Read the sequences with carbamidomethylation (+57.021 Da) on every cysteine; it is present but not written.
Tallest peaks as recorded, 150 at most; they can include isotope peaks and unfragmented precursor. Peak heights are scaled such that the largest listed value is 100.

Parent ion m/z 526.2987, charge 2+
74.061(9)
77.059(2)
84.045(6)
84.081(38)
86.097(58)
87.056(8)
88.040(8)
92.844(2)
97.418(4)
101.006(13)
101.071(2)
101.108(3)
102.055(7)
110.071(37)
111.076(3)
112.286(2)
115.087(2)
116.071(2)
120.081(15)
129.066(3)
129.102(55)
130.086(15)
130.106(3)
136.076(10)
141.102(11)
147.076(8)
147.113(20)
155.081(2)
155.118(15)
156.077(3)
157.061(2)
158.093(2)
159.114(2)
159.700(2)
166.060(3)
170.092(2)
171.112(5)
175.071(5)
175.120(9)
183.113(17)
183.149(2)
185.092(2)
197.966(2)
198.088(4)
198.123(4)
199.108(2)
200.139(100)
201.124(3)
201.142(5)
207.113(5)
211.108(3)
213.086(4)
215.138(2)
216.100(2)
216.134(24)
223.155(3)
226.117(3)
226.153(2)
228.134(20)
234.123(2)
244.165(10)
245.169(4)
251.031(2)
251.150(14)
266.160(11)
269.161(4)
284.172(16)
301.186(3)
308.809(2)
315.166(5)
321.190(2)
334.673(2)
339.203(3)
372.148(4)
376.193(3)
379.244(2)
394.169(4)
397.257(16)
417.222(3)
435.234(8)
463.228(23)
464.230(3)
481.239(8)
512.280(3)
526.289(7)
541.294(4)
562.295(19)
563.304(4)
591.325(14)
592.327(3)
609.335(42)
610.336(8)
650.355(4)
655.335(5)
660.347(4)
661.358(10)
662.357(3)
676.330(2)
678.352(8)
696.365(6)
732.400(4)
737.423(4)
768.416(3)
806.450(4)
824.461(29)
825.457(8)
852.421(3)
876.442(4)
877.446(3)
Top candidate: NISKPDLHK
Est. probability: 99%
Modified residues: none
Precursor error: +0.6 ppm
Explained intensity: 67%
Cleavages seen: 7 of 8
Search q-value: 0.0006
Fragment ions: 84.08 (imm. K-NH3) | 86.10 (imm. L/I) | 87.06 (a1) | 88.04 (imm. D) | 101.11 (imm. K) | 110.07 (imm. H) | 111.08 (imm. H isotope) | 129.10 (y1-H2O) | 130.09 (y1-NH3) | 130.11 (y1-H2O isotope) | 147.11 (y1) | 183.11 (IS-H2O internal) | 185.09 (PD-CO internal) | 198.12 (SK-H2O internal) | 200.14 (a2) | 201.12 (IS internal) | 201.14 (a2 isotope) | 211.11 (b2-NH3) | 213.09 (PD internal) | 216.13 (SK internal) | 223.16 (LH-CO internal) | 226.15 (KP internal) | 228.13 (b2) | 251.15 (LH internal) | 266.16 (y2-H2O) | 284.17 (y2) | 315.17 (b3) | 379.24 (y3-H2O) | 397.26 (y3) | 463.23 (PDLH internal) | 464.23 (PDLH internal isotope) | 512.28 (y4) | 591.33 (y5-H2O) | 592.33 (y5-H2O isotope) | 609.34 (y5) | 610.34 (y5 isotope) | 655.34 (b6) | 737.42 (y6) | 768.42 (b7) | 806.45 (y7-H2O) | 824.46 (y7) | 825.46 (y7 isotope)

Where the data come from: Protein cleavage by trypsin. The mass spectrometer used was Q Exactive, with HCD as the fragmentation method.